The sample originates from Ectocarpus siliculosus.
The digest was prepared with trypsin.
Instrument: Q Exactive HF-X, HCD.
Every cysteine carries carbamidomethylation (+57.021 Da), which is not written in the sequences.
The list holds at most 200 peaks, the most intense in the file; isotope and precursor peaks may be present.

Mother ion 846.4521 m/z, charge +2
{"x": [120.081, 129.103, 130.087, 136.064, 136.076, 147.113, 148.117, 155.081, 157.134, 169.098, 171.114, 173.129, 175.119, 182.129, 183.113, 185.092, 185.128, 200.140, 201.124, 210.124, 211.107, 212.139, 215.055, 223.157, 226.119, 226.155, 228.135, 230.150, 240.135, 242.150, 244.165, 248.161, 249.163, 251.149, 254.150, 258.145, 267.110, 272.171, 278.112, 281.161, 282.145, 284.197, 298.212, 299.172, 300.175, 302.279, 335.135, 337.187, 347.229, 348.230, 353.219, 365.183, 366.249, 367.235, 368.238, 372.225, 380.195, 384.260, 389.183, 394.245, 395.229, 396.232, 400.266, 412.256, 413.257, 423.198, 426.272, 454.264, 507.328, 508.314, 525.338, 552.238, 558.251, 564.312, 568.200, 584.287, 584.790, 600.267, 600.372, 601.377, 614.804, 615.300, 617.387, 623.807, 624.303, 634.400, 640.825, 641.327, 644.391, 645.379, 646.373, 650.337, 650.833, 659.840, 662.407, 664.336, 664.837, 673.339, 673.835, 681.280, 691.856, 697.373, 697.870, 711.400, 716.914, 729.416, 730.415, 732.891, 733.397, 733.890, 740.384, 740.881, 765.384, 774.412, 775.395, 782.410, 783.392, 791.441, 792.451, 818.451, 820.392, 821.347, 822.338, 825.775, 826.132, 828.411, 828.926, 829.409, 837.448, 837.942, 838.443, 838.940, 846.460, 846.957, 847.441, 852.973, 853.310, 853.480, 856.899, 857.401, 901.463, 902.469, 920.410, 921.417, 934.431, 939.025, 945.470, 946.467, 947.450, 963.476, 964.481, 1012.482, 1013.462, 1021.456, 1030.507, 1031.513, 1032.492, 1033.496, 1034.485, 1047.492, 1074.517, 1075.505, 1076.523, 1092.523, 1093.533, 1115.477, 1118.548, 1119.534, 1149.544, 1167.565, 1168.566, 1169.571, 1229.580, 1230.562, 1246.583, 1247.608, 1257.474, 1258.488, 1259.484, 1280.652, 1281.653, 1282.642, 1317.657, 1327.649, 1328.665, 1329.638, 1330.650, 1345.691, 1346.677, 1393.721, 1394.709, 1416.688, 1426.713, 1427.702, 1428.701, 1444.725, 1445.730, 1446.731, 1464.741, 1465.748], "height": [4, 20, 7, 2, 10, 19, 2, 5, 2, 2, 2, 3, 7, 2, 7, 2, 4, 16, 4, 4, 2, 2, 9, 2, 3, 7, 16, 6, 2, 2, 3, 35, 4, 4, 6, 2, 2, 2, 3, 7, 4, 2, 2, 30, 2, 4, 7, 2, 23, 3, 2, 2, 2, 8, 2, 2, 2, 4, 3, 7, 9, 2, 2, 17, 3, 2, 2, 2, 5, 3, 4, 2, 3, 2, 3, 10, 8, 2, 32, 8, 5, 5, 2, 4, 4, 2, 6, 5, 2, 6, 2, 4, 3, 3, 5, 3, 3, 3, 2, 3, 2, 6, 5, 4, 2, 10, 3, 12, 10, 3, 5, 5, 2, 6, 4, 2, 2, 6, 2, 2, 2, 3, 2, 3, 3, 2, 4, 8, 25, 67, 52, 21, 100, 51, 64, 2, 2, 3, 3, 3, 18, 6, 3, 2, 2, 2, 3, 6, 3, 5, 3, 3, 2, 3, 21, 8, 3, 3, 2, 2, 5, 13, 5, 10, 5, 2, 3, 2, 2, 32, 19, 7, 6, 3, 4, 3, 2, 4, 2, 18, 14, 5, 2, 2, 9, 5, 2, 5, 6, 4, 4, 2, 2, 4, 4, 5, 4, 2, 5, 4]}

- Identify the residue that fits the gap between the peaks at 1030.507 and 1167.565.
  The gap equals 137.058 and corresponds to histidine (H), which has a residue mass of 137.059.

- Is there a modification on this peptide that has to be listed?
  Nope.

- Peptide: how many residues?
  16 residues in total.

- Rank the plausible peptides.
  QVAILHEGDEPGVVTK, firm, 99%

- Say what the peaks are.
  837.942 precursor-NH3++ | 838.443 precursor-NH3++ M+1 | 248.161 y2 | 600.372 y6 | 1167.565 y11 | 299.172 b3 | 837.448 precursor-H2O++ | 347.229 y3 | 1030.507 y10 | 838.940 precursor-NH3++ M+2 | 129.103 y1-H2O | 147.113 y1 | 1168.566 y11 M+1 | 901.463 y9 | 1280.652 y12 | 412.256 b4 | 228.135 b2 | 200.140 a2 | 1281.653 y12 M+1 | 1075.505 b10-NH3 | 732.891 y14++ | 1092.523 b10 | 584.287 y11++ | 733.397 y14++ M+1 | 729.416 y7 | 1328.665 b13-NH3 | 395.229 b4-NH3 | 584.790 y11++ M+1 | 601.377 y6 M+1 | 1031.513 y10 M+1 | 281.161 b3-H2O | 394.245 b4-H2O | 183.113 internal-VT-H2O | 130.087 y1-NH3 | 1169.571 y11 M+2 | 697.373 y13++ | 791.441 b7 | 946.467 b9-NH3 | 640.825 y12++ | 645.379 b6-NH3 | 774.412 b7-NH3 | 1229.580 b12-NH3 | 254.150 internal-PGV | 902.469 y9 M+1 | 230.150 y2-H2O | 1345.691 b13 | 1074.517 b10-H2O | 662.407 b6 | 614.804 b12-H2O++ | 1093.533 b10 M+1 | 1444.725 b14 | 615.300 b12-H2O++ M+1 | 641.327 y12++ M+1 | 697.870 y13++ M+1 | 155.081 internal-PG | 507.328 b5-H2O | 711.400 y7-H2O | 624.303 b12++ M+1 | 282.145 b3-NH3 | 249.163 y2 M+1 | 210.124 b2-H2O | 623.807 b12++ | 1445.730 b14 M+1 | 1393.721 y13 | 525.338 b5 | 1427.702 b14-NH3 | 384.260 a4 | 201.124 internal-VT | 251.149 internal-LH | 1428.701 b14-NH3 M+1 | 185.128 internal-AI | 945.470 b9-H2O | 730.415 y7 M+1 | 413.257 b4 M+1 | 673.339 b13++ | 1012.482 y10-H2O | 173.129 internal-VT-CO | 664.336 b13-H2O++ | 348.230 y3 M+1 | 508.314 b5-NH3 | 664.837 b13-H2O++ M+1 | 353.219 internal-PGVV | 300.175 b3 M+1 | 396.232 b4-NH3 M+1 | 454.264 internal-PGVVT | 1446.731 b14 M+2 | 634.400 a6 | 1149.544 y11-H2O | 157.134 internal-AI-CO | 673.835 b13++ M+1 | 1327.649 b13-H2O | 284.197 internal-VAI | 380.195 internal-LHE | 223.157 internal-LH-CO | 792.451 b7 M+1 | 171.114 internal-VA | 298.212 internal-AIL | 148.117 y1 M+1 | 211.107 b2-NH3 | 644.391 b6-H2O | 267.110 internal-HE